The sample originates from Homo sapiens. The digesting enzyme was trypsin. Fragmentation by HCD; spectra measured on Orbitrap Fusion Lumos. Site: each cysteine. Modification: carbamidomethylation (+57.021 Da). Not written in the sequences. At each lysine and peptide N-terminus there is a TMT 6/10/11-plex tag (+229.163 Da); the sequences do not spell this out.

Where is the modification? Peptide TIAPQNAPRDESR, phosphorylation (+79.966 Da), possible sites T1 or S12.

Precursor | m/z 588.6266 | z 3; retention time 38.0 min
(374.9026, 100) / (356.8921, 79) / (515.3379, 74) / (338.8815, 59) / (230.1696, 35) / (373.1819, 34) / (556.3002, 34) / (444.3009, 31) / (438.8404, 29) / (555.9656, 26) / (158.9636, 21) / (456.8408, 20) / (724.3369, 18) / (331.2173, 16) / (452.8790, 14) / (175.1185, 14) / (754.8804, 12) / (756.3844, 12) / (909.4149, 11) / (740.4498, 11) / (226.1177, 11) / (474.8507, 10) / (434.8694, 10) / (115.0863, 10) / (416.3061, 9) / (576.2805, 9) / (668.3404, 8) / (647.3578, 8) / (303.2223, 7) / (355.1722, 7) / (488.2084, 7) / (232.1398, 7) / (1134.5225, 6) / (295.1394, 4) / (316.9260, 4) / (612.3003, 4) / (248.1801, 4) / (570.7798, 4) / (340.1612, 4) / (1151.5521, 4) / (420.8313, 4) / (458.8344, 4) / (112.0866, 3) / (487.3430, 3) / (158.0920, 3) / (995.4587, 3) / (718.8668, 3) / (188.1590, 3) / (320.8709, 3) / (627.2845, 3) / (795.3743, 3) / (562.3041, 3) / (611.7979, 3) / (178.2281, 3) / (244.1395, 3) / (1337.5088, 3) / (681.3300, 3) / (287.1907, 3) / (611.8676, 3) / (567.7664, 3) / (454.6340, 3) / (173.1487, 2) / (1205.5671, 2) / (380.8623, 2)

Modification at S12 explains b1 at 331.2173, b2 at 444.3009 and b3 at 515.3379; modification at T1 does not. The site is S12: TIAPQNAPRDES[Phospho]R.

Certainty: firm
Annotated peaks: 112.09 R-NH3 immonium; 158.09 y1-NH3; 175.12 y1; 230.17 intact tag; 244.14 y2-H3PO4; 303.22 a1; 331.22 b1; 340.16 internal PQN; 373.18 y3-H3PO4; 416.31 a2; 444.30 b2; 487.34 a3; 488.21 y4-H3PO4; 515.34 b3; 555.97 parent-H3PO4(3+); 556.30 parent-H3PO4(3+) iso1; 576.28 y10-H3PO4(2+); 611.80 y11-H3PO4(2+); 612.30 y11-H3PO4(2+) iso1; 647.36 b10(2+); 668.34 y12-H3PO4(2+); 740.45 b5; 795.37 b12(2+); 1151.55 y10-H3PO4